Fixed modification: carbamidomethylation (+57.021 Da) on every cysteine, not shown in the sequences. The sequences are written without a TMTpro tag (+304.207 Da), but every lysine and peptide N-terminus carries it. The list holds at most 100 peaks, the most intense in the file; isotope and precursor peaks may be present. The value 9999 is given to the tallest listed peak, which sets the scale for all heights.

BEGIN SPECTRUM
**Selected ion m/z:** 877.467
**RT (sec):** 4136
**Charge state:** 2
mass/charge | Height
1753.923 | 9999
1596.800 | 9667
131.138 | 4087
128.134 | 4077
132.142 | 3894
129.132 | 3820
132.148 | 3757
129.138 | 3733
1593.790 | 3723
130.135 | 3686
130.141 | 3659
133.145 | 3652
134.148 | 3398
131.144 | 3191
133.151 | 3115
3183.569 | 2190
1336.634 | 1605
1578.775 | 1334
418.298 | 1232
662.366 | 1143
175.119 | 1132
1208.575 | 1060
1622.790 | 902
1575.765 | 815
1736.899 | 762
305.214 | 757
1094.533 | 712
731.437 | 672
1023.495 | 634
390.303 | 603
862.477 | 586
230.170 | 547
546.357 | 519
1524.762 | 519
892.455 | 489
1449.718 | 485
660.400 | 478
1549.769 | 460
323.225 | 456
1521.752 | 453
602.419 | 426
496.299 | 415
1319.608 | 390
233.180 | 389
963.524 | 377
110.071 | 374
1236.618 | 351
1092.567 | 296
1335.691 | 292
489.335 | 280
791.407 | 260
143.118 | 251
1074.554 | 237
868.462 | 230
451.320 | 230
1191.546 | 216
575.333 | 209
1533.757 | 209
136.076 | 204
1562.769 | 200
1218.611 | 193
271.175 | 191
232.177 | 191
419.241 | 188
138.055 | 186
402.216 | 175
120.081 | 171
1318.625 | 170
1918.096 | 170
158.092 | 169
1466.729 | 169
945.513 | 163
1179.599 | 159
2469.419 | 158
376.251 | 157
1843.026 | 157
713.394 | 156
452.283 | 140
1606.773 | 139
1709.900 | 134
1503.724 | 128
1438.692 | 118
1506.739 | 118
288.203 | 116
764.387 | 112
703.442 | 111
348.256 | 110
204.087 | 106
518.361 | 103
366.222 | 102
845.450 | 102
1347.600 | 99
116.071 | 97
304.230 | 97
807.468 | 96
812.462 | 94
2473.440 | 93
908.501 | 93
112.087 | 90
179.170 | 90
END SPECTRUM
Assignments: 175.119 (y1 +R), 288.203 (y2 +L), 419.241 (y3 +M), 575.333 (y5 +GV), 662.366 (y6 +S), 791.407 (y7 +E), 892.455 (y8 +T), 1023.495 (y9 +M), 1094.533 (y10 +A), 1208.575 (y11 +N), 1336.634 (y12 +Q), 418.298 (b1 +L), 546.357 (b2 +Q), 660.400 (b3 +N), 731.437 (b4 +A), 862.477 (b5 +M), 963.524 (b6 +T), 1092.567 (b7 +E), 1179.599 (b8 +S), 1236.618 (b9 +G), 1335.691 (b10 +V), 1466.729 (b11 +M), 158.092 (y1-17), 271.175 (y2-17), 402.216 (y3-17), 1191.546 (y11-17), 1318.625 (y12-18), 1319.608 (y12-17), 845.450 (b5-17), 945.513 (b6-18), 1074.554 (b7-18), 1218.611 (b9-18), 390.303 (a1), 518.361 (a2), 703.442 (a4), 868.462 (precursor-18^2), 1753.923 (precursor), 112.087 (immonium R-17), 305.214 (intact tag), 128.134 (reporter), 129.132 (reporter), 129.138 (reporter), 130.135 (reporter), 130.141 (reporter), 131.138 (reporter), 131.144 (reporter), 132.142 (reporter), 132.148 (reporter), 133.145 (reporter), 133.151 (reporter), 134.148 (reporter)
Call: LQNAMTESGVMLR (prob. 99%)
Modified residues: only the fixed ones
Explained intensity: 71%
Bond coverage: 12 of 12
Taxon: Rattus norvegicus

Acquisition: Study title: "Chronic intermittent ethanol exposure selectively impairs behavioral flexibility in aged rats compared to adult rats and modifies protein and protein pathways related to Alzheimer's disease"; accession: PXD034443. The sample originates from Rattus norvegicus. Conditions of this sample: material: hippocampus; time: aged (70 weeks old at start); tmt mix: ethanol gavage and water gavage rats; fraction: 17. Enzyme used for proteolysis: trypsin. Tandem mass spectra were obtained on Q Exactive HF.